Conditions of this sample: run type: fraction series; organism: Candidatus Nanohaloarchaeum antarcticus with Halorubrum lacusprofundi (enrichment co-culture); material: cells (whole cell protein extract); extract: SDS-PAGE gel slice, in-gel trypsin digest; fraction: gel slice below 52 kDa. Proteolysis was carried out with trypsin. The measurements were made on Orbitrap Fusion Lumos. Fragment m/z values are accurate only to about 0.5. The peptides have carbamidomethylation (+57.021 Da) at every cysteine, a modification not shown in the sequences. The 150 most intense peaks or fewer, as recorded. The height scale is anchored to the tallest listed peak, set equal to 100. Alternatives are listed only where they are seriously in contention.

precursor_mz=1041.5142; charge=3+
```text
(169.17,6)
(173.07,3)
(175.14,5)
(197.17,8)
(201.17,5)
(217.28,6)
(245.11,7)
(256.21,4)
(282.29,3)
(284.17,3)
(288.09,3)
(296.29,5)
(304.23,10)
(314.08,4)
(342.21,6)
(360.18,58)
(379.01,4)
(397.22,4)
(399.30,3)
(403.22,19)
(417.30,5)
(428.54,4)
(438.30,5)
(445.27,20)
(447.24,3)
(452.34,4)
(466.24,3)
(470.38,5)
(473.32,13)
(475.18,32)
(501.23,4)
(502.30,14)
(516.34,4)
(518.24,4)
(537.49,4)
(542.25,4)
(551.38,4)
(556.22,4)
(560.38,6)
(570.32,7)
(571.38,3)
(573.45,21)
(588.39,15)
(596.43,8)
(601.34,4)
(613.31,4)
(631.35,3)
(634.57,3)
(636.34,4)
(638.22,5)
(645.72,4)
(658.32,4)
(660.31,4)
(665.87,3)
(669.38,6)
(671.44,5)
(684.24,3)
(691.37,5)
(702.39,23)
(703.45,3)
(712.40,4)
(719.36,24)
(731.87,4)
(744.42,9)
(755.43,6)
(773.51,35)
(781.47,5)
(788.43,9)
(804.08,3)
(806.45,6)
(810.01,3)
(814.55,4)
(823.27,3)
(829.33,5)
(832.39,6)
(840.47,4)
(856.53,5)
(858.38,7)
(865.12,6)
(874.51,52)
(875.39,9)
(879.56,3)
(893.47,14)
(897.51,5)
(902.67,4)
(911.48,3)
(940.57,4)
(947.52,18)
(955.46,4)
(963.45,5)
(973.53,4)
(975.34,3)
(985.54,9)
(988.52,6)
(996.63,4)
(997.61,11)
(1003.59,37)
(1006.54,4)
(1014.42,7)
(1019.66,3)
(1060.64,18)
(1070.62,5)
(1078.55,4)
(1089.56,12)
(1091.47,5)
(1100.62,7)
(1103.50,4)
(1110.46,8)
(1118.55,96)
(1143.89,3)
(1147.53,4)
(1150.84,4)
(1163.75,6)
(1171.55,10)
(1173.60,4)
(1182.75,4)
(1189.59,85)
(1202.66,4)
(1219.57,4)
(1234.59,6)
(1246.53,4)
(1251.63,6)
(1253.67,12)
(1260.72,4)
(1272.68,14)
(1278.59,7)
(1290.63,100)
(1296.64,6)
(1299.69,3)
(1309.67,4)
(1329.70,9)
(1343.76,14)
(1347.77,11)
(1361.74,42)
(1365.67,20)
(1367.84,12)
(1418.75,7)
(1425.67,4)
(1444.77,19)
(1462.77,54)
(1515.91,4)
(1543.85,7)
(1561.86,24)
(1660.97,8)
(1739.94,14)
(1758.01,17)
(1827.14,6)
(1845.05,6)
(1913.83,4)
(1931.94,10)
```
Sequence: MLDIPVYDIMSSPVVTATADETAEAVVER
Probability correct: 99%
Molecular formula: C135H220N32O48S2; Calculated mass: 3121.5199 Da; Mass error: +0.3 ppm; Intensity explained: 64%; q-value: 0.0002; Residues the ladder does not order: M1-L2, P13-T16
Marked peaks:
| m/z | ion |
|---|---|
| 175.14 | y1 |
| 217.28 | a2 |
| 245.11 | b2 |
| 304.23 | y2 |
| 342.21 | b3-H2O |
| 360.18 | b3 |
| 403.22 | y3 |
| 445.27 | a4 |
| 473.32 | b4 |
| 502.30 | y4 |
| 570.32 | b5 |
| 571.38 | b5 M+1 |
| 573.45 | y5 |
| 596.43 | b10 2+ |
| 669.38 | b6 |
| 702.39 | y6 |
| 703.45 | y6 M+1 |
| 755.43 | y7-H2O |
| 773.51 | y7 |
| 832.39 | b7 |
| 856.53 | y8-H2O |
| 874.51 | y8 |
| 875.39 | y8 M+1 |
| 879.56 | y17 2+ |
| 947.52 | b8 |
| 985.54 | y9-H2O |
| 1003.59 | y9 |
| 1060.64 | b9 |
| 1100.62 | y10-H2O |
| 1118.55 | y10 |
| 1171.55 | y11-H2O |
| 1173.60 | b10-H2O |
| 1189.59 | y11 |
| 1272.68 | y12-H2O |
| 1278.59 | b11 |
| 1290.63 | y12 |
| 1343.76 | y13-H2O |
| 1347.77 | b12-H2O |
| 1361.74 | y13 |
| 1365.67 | b12 |
| 1444.77 | b13-H2O or y14-H2O |
| 1462.77 | y14 or b13 |
| 1561.86 | y15 or b14 |
| 1739.94 | y17-H2O |
| 1758.01 | y17 |
| 1845.05 | y18 |
| 1931.94 | y19 |